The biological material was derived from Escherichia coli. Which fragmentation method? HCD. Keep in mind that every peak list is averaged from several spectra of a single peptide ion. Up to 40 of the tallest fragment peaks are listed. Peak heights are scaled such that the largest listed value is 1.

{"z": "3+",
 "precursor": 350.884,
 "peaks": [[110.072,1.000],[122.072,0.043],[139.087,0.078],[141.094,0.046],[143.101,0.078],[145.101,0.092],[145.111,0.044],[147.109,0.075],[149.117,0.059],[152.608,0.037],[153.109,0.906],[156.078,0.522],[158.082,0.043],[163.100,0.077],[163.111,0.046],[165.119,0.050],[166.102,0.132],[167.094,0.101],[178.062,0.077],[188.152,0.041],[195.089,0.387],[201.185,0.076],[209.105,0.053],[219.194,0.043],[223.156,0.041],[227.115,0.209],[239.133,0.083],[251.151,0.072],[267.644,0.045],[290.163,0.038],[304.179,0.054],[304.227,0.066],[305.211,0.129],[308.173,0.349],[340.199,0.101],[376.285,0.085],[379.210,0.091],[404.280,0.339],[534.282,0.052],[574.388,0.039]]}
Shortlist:
1. [+304.2054]-VIGHLAH: almost certain
Mods: an iTRAQ 8-plex tag on the N-terminus
From protein: ATP synthase gamma chain (atpG, P0ABA6)
Protein positions: 52-58
Species: Escherichia coli
Order taken from the database: none
What each peak is:
156.08 → y1
227.12 → y2
340.20 → y3
239.13 → y4 2+
534.28 → y5
267.64 → y5 2+
404.28 → b1
574.39 → b3
209.11 → y2-H2O
376.29 → a1
167.09 → int. GH-CO
195.09 → int. GH
223.16 → int. HL-CO
251.15 → int. HL
308.17 → int. IGH
379.21 → int. GHLA
110.07 → imm H
305.21 → tag ion